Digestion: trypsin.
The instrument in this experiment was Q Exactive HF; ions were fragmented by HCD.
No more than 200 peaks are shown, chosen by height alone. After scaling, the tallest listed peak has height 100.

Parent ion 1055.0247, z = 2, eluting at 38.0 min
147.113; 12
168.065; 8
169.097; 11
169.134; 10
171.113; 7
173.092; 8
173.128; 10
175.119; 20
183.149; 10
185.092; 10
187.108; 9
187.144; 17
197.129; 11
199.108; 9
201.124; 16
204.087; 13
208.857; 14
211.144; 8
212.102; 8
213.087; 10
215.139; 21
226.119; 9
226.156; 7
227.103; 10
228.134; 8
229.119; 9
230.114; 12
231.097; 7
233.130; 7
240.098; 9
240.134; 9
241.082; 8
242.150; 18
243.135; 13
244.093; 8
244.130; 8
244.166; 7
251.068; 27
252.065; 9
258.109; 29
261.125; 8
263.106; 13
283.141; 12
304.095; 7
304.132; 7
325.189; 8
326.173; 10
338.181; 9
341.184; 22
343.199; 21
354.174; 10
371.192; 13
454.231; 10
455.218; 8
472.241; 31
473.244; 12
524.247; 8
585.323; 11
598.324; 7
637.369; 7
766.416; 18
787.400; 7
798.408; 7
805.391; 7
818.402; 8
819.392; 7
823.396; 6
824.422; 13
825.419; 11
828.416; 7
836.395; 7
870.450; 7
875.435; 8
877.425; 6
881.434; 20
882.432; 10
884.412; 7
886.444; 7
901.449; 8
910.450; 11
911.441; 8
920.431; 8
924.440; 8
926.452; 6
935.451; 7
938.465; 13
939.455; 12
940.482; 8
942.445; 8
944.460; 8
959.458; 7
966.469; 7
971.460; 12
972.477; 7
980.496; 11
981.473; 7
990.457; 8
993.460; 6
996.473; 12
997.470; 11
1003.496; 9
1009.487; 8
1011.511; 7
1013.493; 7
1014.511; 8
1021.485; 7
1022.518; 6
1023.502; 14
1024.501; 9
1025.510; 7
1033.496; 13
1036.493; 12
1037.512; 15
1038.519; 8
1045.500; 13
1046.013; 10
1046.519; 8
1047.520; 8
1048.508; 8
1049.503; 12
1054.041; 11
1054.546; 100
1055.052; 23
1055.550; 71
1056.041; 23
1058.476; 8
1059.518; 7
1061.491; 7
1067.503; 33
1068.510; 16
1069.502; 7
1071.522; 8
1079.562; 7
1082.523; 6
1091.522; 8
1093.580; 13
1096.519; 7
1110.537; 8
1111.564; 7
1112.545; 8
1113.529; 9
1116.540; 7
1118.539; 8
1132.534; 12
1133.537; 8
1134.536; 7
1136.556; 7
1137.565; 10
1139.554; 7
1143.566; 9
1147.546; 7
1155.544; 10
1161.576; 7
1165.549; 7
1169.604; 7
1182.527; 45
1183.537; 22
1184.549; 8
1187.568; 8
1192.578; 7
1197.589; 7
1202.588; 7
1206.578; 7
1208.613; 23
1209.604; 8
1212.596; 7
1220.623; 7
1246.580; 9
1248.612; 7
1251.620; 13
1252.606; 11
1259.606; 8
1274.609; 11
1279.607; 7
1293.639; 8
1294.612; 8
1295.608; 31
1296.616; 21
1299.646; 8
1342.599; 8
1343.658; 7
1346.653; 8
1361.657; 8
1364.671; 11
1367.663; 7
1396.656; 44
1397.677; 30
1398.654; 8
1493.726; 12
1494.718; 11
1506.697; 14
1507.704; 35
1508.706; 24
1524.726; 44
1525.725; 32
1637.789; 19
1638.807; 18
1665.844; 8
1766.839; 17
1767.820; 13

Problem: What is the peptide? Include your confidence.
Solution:
* TLQEIQTLDADDESLVRY, almost certain

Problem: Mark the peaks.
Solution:
187.14  a2
197.13  b2-H2O
215.14  b2
325.19  b3-H2O
326.17  b3-NH3
338.18  y2
343.20  b3
371.19  LQE internal
454.23  b4-H2O
455.22  b4-NH3
472.24  b4
473.24  b4 13C
585.32  b5
637.37  y5
766.42  y6
819.39  y14++
881.43  y7
882.43  y7 13C
939.46  y16-NH3++
996.47  y8
997.47  y8 13C
1049.50  y9-H2O
1067.50  y9
1068.51  y9 13C
1182.53  y10
1183.54  y10 13C
1184.55  y10 13C2
1295.61  y11
1296.62  y11 13C
1396.66  y12
1506.70  y13-H2O
1507.70  y13-NH3
1508.71  y13-NH3 13C
1524.73  y13
1525.73  y13 13C
1637.79  y14
1766.84  y15